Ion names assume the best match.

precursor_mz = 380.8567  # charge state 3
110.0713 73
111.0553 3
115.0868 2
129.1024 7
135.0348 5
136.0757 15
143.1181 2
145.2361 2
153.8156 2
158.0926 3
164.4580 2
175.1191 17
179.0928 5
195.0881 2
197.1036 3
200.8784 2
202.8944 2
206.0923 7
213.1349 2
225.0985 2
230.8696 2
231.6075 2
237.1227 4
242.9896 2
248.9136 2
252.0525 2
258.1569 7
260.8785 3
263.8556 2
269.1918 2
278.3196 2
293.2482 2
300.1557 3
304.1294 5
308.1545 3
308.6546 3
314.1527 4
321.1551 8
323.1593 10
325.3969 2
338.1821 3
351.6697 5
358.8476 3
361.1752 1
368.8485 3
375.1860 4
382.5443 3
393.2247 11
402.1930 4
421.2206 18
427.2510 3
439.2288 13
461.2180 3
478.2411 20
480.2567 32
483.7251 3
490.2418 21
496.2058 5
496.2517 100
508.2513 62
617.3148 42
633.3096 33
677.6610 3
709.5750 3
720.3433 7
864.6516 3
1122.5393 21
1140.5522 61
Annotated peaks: immonium H = 110.07, immonium Y = 136.08, y1-NH3 = 158.09, y1 = 175.12, int HG = 195.09, int SH-CO = 197.10, int SH = 225.10, b2 = 258.16, y5-H2O²⁺ = 308.15, b5-H2O²⁺ = 314.15, y2-NH3 = 321.16, b5²⁺ = 323.16, y2 = 338.18, b6²⁺ = 351.67, a3 = 393.22, b7²⁺ = 402.19, b3 = 421.22, y3 = 439.23, y4-H2O = 478.24, a4 = 480.26, b8²⁺ = 483.73, b4-H2O = 490.24, y4 = 496.25, b4 = 508.25, y5 = 633.31, y6 = 720.34, precursor = 1140.55
Suggested sequence: RTYSHGTYR (almost certain)
Mods: none; Monoisotopic mass: 1139.5472 Da; Mass error: +0.9 ppm; Intensity explained: 75%; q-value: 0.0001; Residues the ladder does not order: R1-T2

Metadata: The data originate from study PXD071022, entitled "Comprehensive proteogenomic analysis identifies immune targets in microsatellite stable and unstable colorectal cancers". Organism: Homo sapiens. Sample conditions: material: primary tumor tissue (sigmoid colon); clinical group: colon adenocarcinoma; extract: HLA class I peptides (W6/32 immunoprecipitation). The peptides were analyzed without enzymatic digestion. The peptides were measured on Orbitrap Ascend.